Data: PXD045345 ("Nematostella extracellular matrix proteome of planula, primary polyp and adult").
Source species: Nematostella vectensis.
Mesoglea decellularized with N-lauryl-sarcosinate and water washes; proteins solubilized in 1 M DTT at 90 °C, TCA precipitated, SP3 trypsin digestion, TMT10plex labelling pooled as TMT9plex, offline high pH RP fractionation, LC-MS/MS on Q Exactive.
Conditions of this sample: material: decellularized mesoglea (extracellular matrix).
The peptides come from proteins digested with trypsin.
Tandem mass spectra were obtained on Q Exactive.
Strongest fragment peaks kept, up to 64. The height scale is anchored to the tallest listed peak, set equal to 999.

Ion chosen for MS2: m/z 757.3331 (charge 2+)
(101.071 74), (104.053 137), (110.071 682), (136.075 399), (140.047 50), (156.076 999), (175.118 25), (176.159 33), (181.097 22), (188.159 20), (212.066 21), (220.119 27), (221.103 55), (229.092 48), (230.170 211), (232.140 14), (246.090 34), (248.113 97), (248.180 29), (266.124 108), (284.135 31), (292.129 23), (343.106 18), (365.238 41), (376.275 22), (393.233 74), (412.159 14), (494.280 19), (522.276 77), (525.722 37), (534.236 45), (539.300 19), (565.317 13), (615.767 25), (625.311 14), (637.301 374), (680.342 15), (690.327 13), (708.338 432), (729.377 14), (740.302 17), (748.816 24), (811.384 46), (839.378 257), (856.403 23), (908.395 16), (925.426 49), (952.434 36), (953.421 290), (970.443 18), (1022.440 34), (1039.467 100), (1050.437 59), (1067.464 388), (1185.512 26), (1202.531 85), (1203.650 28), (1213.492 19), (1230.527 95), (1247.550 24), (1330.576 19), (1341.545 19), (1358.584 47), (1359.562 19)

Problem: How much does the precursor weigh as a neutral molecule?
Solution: 1512.652 Da, from (m/z − 1.00728) × 2.

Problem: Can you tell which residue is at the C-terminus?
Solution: The residue is histidine (H).

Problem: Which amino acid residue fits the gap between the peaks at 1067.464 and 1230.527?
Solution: The separation is 163.063, consistent with tyrosine (Y) at residue mass 163.063.

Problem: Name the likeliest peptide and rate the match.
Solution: [TMT6plex]-YEDAMNNYQH
Estimated probability: 99%

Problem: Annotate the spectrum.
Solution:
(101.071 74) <imm Q>, (104.053 137) <imm M>, (110.071 682) <imm H>, (136.075 399) <imm Y>, (140.047 50) <unknown>, (156.076 999) <y1>, (175.118 25) <unknown>, (176.159 33) <unknown>, (181.097 22) <unknown>, (188.159 20) <unknown>, (212.066 21) <unknown>, (220.119 27) <unknown>, (221.103 55) <unknown>, (229.092 48) <NN internal>, (230.170 211) <cleaved tag>, (232.140 14) <unknown>, (246.090 34) <MN internal>, (248.113 97) <unknown>, (248.180 29) <unknown>, (266.124 108) <y2-H2O>, (284.135 31) <y2>, (292.129 23) <YQ internal>, (343.106 18) <unknown>, (365.238 41) <a1>, (376.275 22) <unknown>, (393.233 74) <b1>, (412.159 14) <unknown>, (494.280 19) <a2>, (522.276 77) <b2>, (525.722 37) <unknown>, (534.236 45) <unknown>, (539.300 19) <unknown>, (565.317 13) <unknown>, (615.767 25) <unknown>, (625.311 14) <unknown>, (637.301 374) <b3>, (680.342 15) <a4>, (690.327 13) <b4-H2O>, (708.338 432) <b4>, (729.377 14) <unknown>, (740.302 17) <unknown>, (748.816 24) <p-NH3 2+>, (811.384 46) <a5>, (839.378 257) <b5>, (856.403 23) <unknown>, (908.395 16) <unknown>, (925.426 49) <a6>, (952.434 36) <unknown>, (953.421 290) <b6>, (970.443 18) <unknown>, (1022.440 34) <unknown>, (1039.467 100) <a7>, (1050.437 59) <b7-NH3>, (1067.464 388) <b7>, (1185.512 26) <unknown>, (1202.531 85) <a8>, (1203.650 28) <unknown>, (1213.492 19) <b8-NH3>, (1230.527 95) <b8>, (1247.550 24) <unknown>, (1330.576 19) <unknown>, (1341.545 19) <unknown>, (1358.584 47) <b9>, (1359.562 19) <unknown>

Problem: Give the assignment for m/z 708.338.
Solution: m/z 708.338 is b4: the first 4 residues (YEDA), charge 1+.

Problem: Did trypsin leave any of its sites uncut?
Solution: It has none.

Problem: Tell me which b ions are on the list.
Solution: b1, b2, b3, b4, b5, b6, b7, b8 and b9.